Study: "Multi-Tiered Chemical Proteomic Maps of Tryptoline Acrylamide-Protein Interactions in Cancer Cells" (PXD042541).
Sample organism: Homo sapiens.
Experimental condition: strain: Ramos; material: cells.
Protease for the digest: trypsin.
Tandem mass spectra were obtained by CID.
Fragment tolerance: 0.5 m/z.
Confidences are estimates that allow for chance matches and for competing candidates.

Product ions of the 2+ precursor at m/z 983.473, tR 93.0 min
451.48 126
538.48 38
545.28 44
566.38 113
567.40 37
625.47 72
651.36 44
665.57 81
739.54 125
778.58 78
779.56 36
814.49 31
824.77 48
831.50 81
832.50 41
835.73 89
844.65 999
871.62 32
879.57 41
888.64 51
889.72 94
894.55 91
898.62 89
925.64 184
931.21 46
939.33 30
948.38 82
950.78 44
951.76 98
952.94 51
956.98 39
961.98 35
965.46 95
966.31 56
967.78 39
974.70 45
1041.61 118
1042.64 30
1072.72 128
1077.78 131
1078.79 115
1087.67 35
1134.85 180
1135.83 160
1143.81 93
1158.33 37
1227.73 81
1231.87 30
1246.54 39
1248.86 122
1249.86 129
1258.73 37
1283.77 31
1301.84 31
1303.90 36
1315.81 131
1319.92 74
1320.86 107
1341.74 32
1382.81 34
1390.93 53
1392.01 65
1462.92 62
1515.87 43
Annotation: y(1) +K[+304.2071] 451.48; y(2) +S 538.48; y(3) +S 625.47; y(4) +N 739.54; y(5) +W 925.64; y(6) +F 1072.72; y(7) +A 1143.81; y(8) +D 1258.73; y(9) +G 1315.81; y(10) +F 1462.92; y(12)^2 +PQ 844.65; b(5) 651.36; b(8) +GDA 894.55; b(9) +F 1041.61; b(10) +W 1227.73; b(11) +N 1341.74; b(13) +SS 1515.87; y(12)-18^2 835.73; p-18^2 974.70; b(9) 13C 1042.64
Putative peptide: YDPQFGDAFWNSSK[+304.2071], 99%
Monoisotopic mass: 1964.9229 Da
Backbone bonds with an ion: 11 of 13
Organism: Homo sapiens
Observed mass: 1964.931 Da
Residues the ladder does not order: Y1-D2, P3-Q4